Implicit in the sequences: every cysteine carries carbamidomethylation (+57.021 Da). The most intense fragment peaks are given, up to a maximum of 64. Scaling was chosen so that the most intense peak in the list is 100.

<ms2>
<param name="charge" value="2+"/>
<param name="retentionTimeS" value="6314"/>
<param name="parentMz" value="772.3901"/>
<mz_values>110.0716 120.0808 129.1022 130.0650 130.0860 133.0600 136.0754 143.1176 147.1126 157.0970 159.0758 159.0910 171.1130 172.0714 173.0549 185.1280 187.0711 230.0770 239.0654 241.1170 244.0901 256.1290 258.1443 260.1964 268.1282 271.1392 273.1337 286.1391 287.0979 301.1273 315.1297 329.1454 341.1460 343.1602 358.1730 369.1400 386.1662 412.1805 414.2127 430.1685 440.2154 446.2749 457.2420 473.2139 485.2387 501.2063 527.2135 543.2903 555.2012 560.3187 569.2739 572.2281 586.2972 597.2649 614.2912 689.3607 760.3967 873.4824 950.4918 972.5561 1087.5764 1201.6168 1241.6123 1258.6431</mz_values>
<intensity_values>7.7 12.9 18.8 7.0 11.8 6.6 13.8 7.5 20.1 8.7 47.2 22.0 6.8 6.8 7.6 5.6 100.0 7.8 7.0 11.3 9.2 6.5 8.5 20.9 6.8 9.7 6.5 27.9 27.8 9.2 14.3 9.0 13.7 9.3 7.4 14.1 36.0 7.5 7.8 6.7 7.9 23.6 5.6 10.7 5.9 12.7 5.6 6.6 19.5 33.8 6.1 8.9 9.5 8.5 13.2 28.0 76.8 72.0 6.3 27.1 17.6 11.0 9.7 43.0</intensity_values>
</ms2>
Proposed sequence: DAVGNDVIAENWLK [very high]
Monoisotopic mass: 1542.7678 Da
Share of listed intensity explained: 81%
Bonds covered: 12 of 13
Order not fixed by the main ion series: D1-A2
Assigned peaks: 147.1126 is y1, 260.1964 is y2, 446.2749 is y3, 560.3187 is y4, 689.3607 is y5, 760.3967 is y6, 873.4824 is y7, 972.5561 is y8, 1087.5764 is y9, 1201.6168 is y10, 1258.6431 is y11, 187.0711 is b2, 286.1391 is b3, 343.1602 is b4, 572.2281 is b6, 129.1022 is y1-18, 130.0860 is y1-17, 543.2903 is y4-17, 1241.6123 is y11-17, 268.1282 is b3-18, 555.2012 is b6-17, 159.0758 is a2, 258.1443 is a3, 143.1176 is int AV-28, 157.0970 is int VG, 171.1130 is int AV, 172.0714 is int GN, 185.1280 is int IA, 230.0770 is int ND, 244.0901 is int EN, 271.1392 is int VGN, 273.1337 is int NW-28, 287.0979 is int GND, 301.1273 is int NW, 315.1297 is int AEN, 329.1454 is int NDV, 386.1662 is int VGND, 414.2127 is int NWL, 430.1685 is int ENW, 501.2063 is int AENW, 159.0910 is imm W

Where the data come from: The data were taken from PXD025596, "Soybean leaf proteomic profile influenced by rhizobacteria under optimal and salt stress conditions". Sample origin: Glycine max. For digestion, trypsin was used. Instrument of acquisition: Q Exactive HF.